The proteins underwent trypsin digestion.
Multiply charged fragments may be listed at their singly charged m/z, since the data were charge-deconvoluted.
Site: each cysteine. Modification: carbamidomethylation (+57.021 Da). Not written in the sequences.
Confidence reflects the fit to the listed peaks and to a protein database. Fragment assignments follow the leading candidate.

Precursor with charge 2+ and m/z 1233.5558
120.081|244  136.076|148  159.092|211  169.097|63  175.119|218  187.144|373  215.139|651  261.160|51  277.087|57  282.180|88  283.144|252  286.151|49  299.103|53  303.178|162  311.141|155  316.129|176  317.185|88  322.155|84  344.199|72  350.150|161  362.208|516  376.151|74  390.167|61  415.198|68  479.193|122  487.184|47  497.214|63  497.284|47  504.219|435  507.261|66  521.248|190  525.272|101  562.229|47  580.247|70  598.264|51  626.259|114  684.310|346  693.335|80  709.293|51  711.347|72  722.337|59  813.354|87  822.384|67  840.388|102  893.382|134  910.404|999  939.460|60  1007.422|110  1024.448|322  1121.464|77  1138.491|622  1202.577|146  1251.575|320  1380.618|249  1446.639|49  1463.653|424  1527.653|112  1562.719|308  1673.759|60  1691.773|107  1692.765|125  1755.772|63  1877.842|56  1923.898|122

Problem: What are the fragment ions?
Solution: 175.12 -> y_1 +R, 303.18 -> y_2 +Q, 521.25 -> y_3 +W(diox), 684.31 -> y_4 +Y, 813.35 -> y_5 +E, 910.40 -> y_6 +P, 1024.45 -> y_7 +N, 1138.49 -> y_8 +N, 1251.58 -> y_9 +I, 1380.62 -> y_10 +E, 1527.65 -> y_11 +M(ox), 1755.77 -> y_13 +EV, 215.14 -> b_2 +TI, 362.21 -> b_3 +F, 525.27 -> b_4 +Y, 711.35 -> b_5 +W, 840.39 -> b_6 +E, 939.46 -> b_7 +V, 286.15 -> y_2-17, 504.22 -> y_3-17, 893.38 -> y_6-17, 1007.42 -> y_7-17, 1121.46 -> y_8-17, 1463.65 -> y_11-64, 1562.72 -> y_12-64, 1691.77 -> y_13-64, 1877.84 -> y_14-64, 344.20 -> b_3-18, 507.26 -> b_4-18, 693.34 -> b_5-18, 822.38 -> b_6-18, 187.14 -> a_2, 261.16 -> int. IF, 277.09 -> int. M(ox)E, 283.14 -> int. FY-28, 311.14 -> int. FY, 316.13 -> int. WE, 322.16 -> int. YW-28, 350.15 -> int. YW, 376.15 -> int. EVM(ox), 390.17 -> int. M(ox)EI, 415.20 -> int. WEV, 479.19 -> int. YWE, 562.23 -> int. WEVM(ox), 626.26 -> int. FYWE, 120.08 -> Imm-F, 136.08 -> Imm-Y, 159.09 -> Imm-W, 1692.77 -> y_13-64 iso1

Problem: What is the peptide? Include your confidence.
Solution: TIFYWEVM(ox)EINNPEYW(diox)QR - 0.90

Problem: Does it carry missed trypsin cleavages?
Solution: None were missed.

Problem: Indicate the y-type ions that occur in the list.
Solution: y1, y2, y3, y4, y5, y6, y7, y8, y9, y10, y11 and y13.